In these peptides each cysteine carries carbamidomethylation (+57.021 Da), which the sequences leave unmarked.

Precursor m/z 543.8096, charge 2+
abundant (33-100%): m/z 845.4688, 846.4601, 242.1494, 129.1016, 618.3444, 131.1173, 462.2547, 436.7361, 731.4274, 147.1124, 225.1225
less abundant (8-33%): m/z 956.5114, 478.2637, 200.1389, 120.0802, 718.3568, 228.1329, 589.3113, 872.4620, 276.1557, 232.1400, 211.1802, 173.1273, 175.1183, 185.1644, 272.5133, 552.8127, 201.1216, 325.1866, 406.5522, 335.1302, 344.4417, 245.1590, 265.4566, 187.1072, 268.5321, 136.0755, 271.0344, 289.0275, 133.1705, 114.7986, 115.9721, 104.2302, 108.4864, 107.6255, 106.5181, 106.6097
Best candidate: IQNLGVSVEK
How sure: 0.99
Next best: none found
Modifications: none
Monoisotopic mass: 1085.6081 Da
Bond coverage: 6 of 9
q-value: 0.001
Protein: Aldo/keto reductase (Fjoh_2503, A5FGY2)
Location: 147-156
Taxon: Flavobacterium johnsoniae
Neutral mass: 1085.605 Da
Residues the ladder does not order: I1-Q2, G5-V6, S7-V8
Annotation:
129.1016 → y1-H2O
147.1124 → y1
225.1225 → b2-NH3
242.1494 → b2
276.1557 → y2
462.2547 → y4
478.2637 → y9-H2O^2
618.3444 → y6
731.4274 → y7
845.4688 → y8
956.5114 → y9-NH3

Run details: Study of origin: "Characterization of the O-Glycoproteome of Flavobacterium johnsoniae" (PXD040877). Sample source (organism): Flavobacterium johnsoniae UW101. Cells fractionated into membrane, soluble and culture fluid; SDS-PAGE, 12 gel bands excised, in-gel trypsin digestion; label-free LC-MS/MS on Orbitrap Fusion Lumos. Sample details: strain: UW101; extract: SDS-PAGE gel bands, trypsin digest. For digestion, trypsin was used. Instrument | Orbitrap Fusion Lumos.